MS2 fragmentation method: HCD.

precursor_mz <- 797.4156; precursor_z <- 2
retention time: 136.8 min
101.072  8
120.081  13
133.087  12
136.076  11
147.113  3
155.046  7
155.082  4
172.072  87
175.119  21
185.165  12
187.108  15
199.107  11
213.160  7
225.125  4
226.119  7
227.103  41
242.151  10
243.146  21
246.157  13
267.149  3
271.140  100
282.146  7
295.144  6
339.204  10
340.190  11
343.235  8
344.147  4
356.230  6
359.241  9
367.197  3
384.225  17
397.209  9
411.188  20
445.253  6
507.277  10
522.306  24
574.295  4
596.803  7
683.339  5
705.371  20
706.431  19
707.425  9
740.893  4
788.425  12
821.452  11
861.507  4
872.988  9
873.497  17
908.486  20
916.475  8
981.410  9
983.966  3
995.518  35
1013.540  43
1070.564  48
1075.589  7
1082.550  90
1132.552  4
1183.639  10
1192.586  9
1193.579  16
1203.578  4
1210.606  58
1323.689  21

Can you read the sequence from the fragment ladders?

The neutral mass of the precursor (m/z 797.4156, 2+) is 1592.817 Da.

Series: y; read from: C-terminus; start: water plus a proton (19.018):
y1 175.119: +156.101 = R
y2 246.157: +71.038 = A
y3 359.241: +113.084 = L/I
y4 522.306: +163.065 = Y
y6 706.431: +184.125 = tentatively A + L/I, order unknown
y7 821.452: +115.021 = D
y8 908.486: +87.034 = S
y9 995.518: +87.032 = S
y10 1082.550: +87.032 = S
y11 1210.606: +128.056 = Q
y12 1323.689: +113.083 = L/I
Gap between the last y ion and the whole peptide (MH+): 270.13 = tentatively N + R, order unknown

b ladder as read from the N-terminus, with a proton (1.007) as the base:
b2 172.072: +171.065 = tentatively G + N, order unknown
b3 271.140: +99.068 = V
b4 384.225: +113.085 = L/I

Combined: <171.065>VLQSSSD<184.125>YLAR. These steps give only the mass of each gap. L is written for L/I.

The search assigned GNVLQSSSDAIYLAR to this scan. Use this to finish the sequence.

GN accounts for the 171.065 gap (calc. 171.064).
AI accounts for the 184.125 gap (calc. 184.121).
Its calculated mass is 1592.816 Da, and the precursor gives 1592.817.

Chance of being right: 99%
Peak annotations: b3+ at 271.140; y10+ at 1082.550; b2+ at 172.072; y11+ at 1210.606; y9+ at 995.518; y4+ at 522.306; y12+ at 1323.689; a3+ at 243.146; y1+ at 175.119; y8+ at 908.486; y6+ at 706.431; b4+ at 384.225; y11-NH3+ at 1193.579; y2+ at 246.157; internal VL-CO at 185.165; y7+ at 821.452; Y immonium at 136.076; internal LQ at 242.151; y3+ at 359.241; Q immonium at 101.072; b2-NH3+ at 155.046; internal VL at 213.160; y11-H2O++ at 596.803; a4+ at 356.230; b4-NH3+ at 367.197